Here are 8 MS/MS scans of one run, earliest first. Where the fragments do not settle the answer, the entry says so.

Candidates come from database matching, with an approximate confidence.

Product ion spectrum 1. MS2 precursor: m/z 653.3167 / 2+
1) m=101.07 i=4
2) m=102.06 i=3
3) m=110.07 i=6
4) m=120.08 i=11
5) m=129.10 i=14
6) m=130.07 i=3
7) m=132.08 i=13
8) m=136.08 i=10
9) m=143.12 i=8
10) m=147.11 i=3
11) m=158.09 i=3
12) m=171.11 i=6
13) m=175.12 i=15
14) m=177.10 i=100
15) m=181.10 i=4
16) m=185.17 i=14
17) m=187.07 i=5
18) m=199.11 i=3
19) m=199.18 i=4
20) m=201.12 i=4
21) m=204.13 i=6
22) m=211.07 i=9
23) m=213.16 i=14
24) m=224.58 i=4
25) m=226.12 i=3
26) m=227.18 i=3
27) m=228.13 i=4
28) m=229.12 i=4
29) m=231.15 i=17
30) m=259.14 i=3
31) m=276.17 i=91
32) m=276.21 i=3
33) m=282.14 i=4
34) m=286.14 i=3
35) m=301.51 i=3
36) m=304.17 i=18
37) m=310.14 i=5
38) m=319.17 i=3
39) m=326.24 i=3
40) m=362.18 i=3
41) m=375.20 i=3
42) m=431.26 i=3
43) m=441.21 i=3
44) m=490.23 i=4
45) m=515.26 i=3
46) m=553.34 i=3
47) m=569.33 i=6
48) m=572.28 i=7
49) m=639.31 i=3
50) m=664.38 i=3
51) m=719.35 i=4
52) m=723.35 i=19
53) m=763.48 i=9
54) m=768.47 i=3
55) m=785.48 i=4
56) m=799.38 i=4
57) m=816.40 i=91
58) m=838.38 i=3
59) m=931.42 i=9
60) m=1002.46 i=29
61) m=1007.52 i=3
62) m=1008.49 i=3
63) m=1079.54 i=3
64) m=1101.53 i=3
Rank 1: (+57.02)-FVADPFGGPGER
Assignment confidence: very likely
Modifications: carbamidomethylation on the N-terminus
Theoretical neutral mass: 1304.6150 Da
Share of listed intensity explained: 64%
Precursor neutral mass: 1304.619 Da
Stretches of unproven order: G8-G10
Peak assignments:
102.06	Imm-E
120.08	Imm-F
143.12	int. VA-CO
158.09	y1-NH3+
171.11	int. VA
175.12	y1+
177.10	a1+
187.07	int. AD
276.17	a2+
286.14	int. VAD
304.17	b2+
375.20	b3+
441.21	y4-NH3+
490.23	b4+
515.26	y5+
572.28	y6+
719.35	y7+
799.38	y8-NH3+
816.40	y8+
931.42	y9+
1002.46	b10+
1101.53	y11+

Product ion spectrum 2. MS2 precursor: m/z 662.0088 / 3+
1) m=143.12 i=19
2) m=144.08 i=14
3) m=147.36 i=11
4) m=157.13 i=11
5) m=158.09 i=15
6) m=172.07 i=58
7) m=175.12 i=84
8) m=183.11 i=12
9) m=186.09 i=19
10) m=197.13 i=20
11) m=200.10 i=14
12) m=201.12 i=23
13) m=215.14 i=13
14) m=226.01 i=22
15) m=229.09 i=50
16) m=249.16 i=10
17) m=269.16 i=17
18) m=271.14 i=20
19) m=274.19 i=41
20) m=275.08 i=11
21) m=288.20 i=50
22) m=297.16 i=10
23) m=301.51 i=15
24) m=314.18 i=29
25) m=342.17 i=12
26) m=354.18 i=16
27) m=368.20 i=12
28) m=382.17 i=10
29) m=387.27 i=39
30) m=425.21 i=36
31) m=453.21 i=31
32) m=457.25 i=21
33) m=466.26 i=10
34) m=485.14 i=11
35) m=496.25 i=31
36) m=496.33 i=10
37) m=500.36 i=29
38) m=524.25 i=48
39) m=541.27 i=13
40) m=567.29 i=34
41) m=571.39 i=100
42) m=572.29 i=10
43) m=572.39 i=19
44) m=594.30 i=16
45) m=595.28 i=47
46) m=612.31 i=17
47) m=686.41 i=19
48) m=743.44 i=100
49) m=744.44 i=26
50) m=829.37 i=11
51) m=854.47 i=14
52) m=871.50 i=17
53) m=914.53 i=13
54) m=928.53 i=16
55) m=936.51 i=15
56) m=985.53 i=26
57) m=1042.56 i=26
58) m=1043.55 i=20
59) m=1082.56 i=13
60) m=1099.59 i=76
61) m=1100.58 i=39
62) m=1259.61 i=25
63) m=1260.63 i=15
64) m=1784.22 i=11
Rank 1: (+57.02)-GGGIGAAALC(+57.02)GGGGQGDALIVR
Assignment confidence: toss-up
Precursor neutral mass: 1983.005 Da
Peak assignments:
144.08	a2+
158.09	y1-NH3+
172.07	b2+
175.12	y1+
186.09	int. GQ
200.10	int. GAA
229.09	b3+
271.14	int. GAAA
274.19	y2+
275.08	int. C(+57.02)GG
314.18	a4+
342.17	b4+
387.27	y3+
500.36	y4+
541.27	b7+
571.39	y5+
594.30	b8-H2O+
612.31	b8+
686.41	y6+
743.44	y7+
854.47	y8-NH3+
871.50	y8+
928.53	y9+
985.53	y10+
1042.56	y11+
1082.56	y12-NH3+
1099.59	y12+
1259.61	y13+

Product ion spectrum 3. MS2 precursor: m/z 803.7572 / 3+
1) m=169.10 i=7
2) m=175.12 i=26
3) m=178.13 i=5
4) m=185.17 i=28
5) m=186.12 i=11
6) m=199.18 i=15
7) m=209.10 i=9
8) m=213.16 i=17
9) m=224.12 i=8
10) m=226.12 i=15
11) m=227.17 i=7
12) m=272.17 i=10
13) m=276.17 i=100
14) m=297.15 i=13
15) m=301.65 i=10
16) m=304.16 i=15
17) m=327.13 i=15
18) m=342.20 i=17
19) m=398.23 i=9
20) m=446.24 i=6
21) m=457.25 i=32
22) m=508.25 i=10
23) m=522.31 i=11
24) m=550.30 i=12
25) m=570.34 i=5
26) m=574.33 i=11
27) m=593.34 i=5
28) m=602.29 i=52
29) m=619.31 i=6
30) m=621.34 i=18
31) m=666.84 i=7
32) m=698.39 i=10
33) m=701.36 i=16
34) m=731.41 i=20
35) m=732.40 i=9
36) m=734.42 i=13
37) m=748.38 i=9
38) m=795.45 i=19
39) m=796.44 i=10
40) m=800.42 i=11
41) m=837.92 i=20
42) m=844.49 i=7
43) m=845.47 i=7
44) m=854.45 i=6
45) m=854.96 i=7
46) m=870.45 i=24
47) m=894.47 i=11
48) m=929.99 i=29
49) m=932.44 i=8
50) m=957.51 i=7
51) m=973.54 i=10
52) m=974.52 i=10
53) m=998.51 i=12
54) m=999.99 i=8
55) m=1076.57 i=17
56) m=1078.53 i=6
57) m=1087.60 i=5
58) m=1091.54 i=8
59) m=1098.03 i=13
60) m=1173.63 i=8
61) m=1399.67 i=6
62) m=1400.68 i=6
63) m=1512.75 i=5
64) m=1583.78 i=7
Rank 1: LLDAHALPERTDYLVVPGGDTR selected as M+1
Assignment confidence: near certain
Modifications: none
Theoretical neutral mass: 2407.2496 Da
Share of listed intensity explained: 60%
Precursor neutral mass: 2408.250 Da (M+1 peak)
Stretches of unproven order: P8-D12, P17-D20
Peak assignments:
175.12	y1+
185.17	int. LV-CO
199.18	a2+
209.10	int. AH
213.16	int. LV
227.17	b2+
276.17	y2+
301.65	y6++
327.13	int. PGGD
342.20	b3+
457.25	y9++
550.30	b5+
593.34	a6+
602.29	y6+
621.34	b6+
666.84	b12++
701.36	y7+
734.42	b7+
748.38	b13++
800.42	y8+
837.92	y15++
854.45	b15++
854.96	b15++ isotope
894.47	y16++
929.99	y17++
998.51	y18++
1076.57	y10+
1091.54	y20++

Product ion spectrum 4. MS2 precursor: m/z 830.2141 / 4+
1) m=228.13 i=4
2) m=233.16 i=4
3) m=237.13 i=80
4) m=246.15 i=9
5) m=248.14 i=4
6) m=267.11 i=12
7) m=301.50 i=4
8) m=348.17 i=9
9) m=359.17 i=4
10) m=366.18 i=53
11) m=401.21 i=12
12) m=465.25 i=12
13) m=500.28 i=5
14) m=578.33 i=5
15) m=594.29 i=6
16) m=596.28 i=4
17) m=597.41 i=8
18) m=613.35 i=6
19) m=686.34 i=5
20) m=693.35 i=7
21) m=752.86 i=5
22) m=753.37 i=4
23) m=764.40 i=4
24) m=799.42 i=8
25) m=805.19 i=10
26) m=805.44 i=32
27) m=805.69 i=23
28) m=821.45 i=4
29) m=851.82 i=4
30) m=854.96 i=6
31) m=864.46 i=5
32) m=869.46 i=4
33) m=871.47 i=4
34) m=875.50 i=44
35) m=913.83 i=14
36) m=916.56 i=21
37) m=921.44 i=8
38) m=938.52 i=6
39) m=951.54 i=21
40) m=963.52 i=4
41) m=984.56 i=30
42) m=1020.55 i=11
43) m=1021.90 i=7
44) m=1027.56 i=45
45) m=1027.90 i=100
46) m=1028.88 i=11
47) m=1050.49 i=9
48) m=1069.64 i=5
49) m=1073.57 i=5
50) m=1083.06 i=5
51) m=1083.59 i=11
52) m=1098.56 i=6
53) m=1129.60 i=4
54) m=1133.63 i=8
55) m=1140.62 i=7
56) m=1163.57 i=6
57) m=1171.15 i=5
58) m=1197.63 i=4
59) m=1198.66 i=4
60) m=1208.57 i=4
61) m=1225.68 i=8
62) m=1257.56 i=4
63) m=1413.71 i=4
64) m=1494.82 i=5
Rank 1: VHEVLDAPVPVREPQRPATPPDTAFPLVLR selected as M+1
Assignment confidence: very likely
Modifications: none
Theoretical neutral mass: 3315.8092 Da
Share of listed intensity explained: 71%
Precursor neutral mass: 3316.827 Da (M+1 peak)
Stretches of unproven order: P8-E13, P14-R16, P17-T19, P20-D22, T23-F25, P26-R30
Peak assignments:
237.13	b2+
267.11	int. HE
348.17	b3-H2O+
366.18	b3+
465.25	b4+
578.33	b5+
597.41	y5+
613.35	y11++
693.35	b6+
764.40	b7+
805.19	y29++++
805.44	y29++++ isotope
805.69	y29++++ 2nd isotope
851.82	y23+++
875.50	y24+++
913.83	y25+++
916.56	y8+
938.52	y17++
951.54	y26+++
984.56	y27+++
1027.56	y28+++
1027.90	y28+++ isotope
1225.68	y11+
1494.82	y14+

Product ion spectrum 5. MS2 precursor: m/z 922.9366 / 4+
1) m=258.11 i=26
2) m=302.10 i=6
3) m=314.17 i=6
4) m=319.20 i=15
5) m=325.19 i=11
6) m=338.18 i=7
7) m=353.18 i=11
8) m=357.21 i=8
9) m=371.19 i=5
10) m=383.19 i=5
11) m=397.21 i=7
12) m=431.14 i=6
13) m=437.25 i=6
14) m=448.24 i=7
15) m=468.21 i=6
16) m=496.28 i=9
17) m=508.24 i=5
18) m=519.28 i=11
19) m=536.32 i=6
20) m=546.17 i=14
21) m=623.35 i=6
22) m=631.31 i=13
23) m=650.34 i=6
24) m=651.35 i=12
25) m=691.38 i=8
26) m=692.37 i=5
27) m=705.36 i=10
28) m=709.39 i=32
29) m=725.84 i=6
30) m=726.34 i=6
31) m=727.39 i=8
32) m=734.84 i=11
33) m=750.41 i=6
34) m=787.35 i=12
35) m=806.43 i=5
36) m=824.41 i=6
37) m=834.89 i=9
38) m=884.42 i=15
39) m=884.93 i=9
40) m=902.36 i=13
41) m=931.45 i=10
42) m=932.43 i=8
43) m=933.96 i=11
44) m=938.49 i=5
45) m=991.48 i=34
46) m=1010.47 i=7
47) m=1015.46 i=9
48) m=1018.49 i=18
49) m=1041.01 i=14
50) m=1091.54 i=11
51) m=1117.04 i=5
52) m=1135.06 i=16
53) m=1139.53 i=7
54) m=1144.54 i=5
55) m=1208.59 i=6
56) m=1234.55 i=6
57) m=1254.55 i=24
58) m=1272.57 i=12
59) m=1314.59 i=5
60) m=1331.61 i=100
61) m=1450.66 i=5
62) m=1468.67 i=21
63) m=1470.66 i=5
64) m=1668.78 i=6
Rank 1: EQIDKLN(+0.98)GEEDFSTVDVVSLHPTDSPEWAETAK selected as M+1
Assignment confidence: very likely
Modifications: deamidation on N7
Theoretical neutral mass: 3686.7112 Da
Share of listed intensity explained: 74%
Precursor neutral mass: 3687.717 Da (M+1 peak)
Stretches of unproven order: E1-Q2, D4-L6, N7-D11, S19-L20, T23-D24, P26-E27, T31-K33
Peak assignments:
258.11	b2+
302.10	int. N(+0.98)GE
314.17	int. VDV
319.20	y3+
338.18	int. SLH
353.18	y6++
357.21	int. IDK
371.19	b3+
431.14	int. N(+0.98)GEE
437.25	int. VSLH
448.24	y4+
468.21	b4-H2O+
519.28	y5+
705.36	y6+
709.39	b6-H2O+
725.84	y13-H2O++
726.34	y13-NH3++
727.39	b6+
734.84	y13++
824.41	b7-H2O+
834.89	y15++
884.42	y16++
931.45	y8+
933.96	y17++
991.48	y18++
1010.47	b18++
1018.49	y9+
1041.01	y19++
1091.54	y20++
1135.06	y21++
1139.53	b10-H2O+
1208.59	y22++
1234.55	y11+
1254.55	b11-H2O+
1272.57	b11+
1314.59	y12-NH3+
1331.61	y12+
1450.66	y13-H2O+
1468.67	y13+
1668.78	y15+

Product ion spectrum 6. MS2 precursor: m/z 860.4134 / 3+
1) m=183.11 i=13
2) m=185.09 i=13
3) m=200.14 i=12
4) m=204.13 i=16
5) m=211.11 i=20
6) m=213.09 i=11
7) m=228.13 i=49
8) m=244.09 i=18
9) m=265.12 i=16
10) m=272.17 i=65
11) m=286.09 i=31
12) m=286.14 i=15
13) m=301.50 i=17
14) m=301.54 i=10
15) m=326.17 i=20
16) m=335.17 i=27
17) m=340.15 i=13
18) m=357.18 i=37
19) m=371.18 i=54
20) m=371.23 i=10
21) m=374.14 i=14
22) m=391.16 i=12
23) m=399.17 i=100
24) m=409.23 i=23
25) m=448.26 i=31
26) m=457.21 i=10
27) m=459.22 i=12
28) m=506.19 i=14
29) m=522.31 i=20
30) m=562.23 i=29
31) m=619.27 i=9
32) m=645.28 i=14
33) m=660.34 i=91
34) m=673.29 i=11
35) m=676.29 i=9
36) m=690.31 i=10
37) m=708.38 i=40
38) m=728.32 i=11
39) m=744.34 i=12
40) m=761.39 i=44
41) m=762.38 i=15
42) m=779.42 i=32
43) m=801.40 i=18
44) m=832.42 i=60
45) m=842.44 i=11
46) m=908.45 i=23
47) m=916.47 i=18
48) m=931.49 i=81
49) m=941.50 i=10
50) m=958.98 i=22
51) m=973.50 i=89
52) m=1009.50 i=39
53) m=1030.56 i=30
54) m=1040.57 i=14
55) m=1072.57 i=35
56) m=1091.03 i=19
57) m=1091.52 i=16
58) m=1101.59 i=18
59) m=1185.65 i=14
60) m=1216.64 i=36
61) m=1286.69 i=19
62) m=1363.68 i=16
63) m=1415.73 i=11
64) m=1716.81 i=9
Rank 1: C(+39.99)AALYTTVDGEETLVGHAGELHPR
Assignment confidence: likely
Precursor neutral mass: 2578.218 Da
Peak assignments:
265.12	int. YT
272.17	y2+
286.09	b3+
371.18	a4+
371.23	int. TLVG
399.17	b4+
409.23	y3+
522.31	y4+
562.23	b5+
645.28	b6-H2O+
708.38	y6+
762.38	y7-NH3+
779.42	y7+
801.40	y15++
908.45	y17++
916.47	y8+
958.98	y18++
973.50	y9+
1009.50	y19++
1072.57	y10+
1091.03	y20++
1185.65	y11+
1286.69	y12+
1415.73	y13+

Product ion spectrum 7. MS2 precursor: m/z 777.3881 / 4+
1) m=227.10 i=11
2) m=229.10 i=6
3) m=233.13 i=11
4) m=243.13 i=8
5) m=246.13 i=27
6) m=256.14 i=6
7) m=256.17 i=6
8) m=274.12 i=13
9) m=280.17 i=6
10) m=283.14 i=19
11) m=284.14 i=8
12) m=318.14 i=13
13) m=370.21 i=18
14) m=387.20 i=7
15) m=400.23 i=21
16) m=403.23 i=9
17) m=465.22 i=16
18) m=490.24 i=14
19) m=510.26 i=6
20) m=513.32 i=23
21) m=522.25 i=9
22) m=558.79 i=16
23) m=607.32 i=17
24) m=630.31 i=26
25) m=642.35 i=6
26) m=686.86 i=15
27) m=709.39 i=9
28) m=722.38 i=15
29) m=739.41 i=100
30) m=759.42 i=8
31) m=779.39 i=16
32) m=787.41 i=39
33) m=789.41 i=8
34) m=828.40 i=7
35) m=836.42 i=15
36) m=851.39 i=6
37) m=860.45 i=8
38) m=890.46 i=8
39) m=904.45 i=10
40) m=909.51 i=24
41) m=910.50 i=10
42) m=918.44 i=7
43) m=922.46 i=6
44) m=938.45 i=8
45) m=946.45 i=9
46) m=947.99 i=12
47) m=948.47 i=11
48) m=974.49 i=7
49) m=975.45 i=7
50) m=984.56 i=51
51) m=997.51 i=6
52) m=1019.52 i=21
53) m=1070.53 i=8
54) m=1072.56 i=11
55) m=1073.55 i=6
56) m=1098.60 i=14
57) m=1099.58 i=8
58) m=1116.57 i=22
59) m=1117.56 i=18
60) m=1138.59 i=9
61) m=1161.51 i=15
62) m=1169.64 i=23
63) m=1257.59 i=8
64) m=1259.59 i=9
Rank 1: RAFDLGVTHFDLANNYGPPPGSAELNFGK selected as M+2
Assignment confidence: near certain
Modifications: none
Theoretical neutral mass: 3103.5152 Da
Share of listed intensity explained: 28%
Precursor neutral mass: 3105.523 Da (M+2 peak)
Stretches of unproven order: R1-D4, L5-V7, F10-D11, Y16-G17, G21-L25, N26-K29
Peak assignments:
233.13	y4++
318.14	int. YGP
490.24	b4+
510.26	y10++
558.79	y11++
607.32	y12++
630.31	b11++
686.86	b12++
722.38	b13++
759.42	b7+
779.39	b14++
836.42	b15++
860.45	b8+
904.45	y9-H2O+
922.46	y9+
946.45	b17++
997.51	b9+
1019.52	y10+
1116.57	y11+

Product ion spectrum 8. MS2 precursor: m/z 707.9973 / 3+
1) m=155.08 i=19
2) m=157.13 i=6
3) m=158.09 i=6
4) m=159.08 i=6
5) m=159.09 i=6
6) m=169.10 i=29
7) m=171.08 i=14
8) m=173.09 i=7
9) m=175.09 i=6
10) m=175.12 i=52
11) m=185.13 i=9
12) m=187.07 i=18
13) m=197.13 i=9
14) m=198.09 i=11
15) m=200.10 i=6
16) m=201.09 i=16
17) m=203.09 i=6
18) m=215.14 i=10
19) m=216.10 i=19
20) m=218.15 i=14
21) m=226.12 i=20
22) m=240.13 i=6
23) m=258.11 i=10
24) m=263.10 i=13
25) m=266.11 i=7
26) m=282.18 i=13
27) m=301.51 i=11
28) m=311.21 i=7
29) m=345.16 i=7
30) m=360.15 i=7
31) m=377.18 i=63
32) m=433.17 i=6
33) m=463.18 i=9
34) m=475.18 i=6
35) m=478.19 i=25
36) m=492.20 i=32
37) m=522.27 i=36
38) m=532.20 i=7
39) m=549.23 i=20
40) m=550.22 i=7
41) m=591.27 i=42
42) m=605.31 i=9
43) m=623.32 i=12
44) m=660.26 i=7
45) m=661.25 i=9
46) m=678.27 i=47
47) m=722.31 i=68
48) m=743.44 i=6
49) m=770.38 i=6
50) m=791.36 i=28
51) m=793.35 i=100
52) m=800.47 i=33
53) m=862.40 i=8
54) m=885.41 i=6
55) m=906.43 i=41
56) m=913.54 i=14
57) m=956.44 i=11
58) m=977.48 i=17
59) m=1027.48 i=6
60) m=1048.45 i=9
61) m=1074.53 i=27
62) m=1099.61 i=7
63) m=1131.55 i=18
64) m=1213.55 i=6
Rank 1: (+57.02)-ASFDAELAEGPALAMVDSDR
Assignment confidence: likely
Precursor neutral mass: 2120.970 Da
Peak assignments:
155.08	int. GP
157.13	int. LA-CO
158.09	y1-NH3+
159.08	int. DA-CO
169.10	int. PA
173.09	int. AE-CO
175.09	int. AM-CO
175.12	y1+
185.13	int. LA
187.07	int. DA
198.09	b2-H2O+
201.09	int. AE
203.09	int. AM
216.10	b2+
226.12	int. GPA
258.11	int. AEG
263.10	int. FD
282.18	int. PAL
345.16	b3-H2O+
360.15	y3-NH3+
377.18	y3+
463.18	int. FDAE
475.18	y4-NH3+
478.19	b4+
492.20	y4+
549.23	b5+
591.27	y5+
660.26	b6-H2O+
678.27	b6+
722.31	y6+
791.36	b7+
793.35	y7+
862.40	b8+
906.43	y8+
977.48	y9+
1048.45	b10+
1074.53	y10+
1131.55	y11+

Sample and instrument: Biological source: Streptomyces peucetius subsp. caesius. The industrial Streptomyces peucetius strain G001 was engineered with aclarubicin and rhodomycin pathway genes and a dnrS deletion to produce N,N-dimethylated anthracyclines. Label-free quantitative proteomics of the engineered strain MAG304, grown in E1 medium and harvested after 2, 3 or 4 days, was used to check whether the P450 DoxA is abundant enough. Protein digestion was performed with trypsin. Instrument used: Q Exactive HF. Fragmentation used: HCD.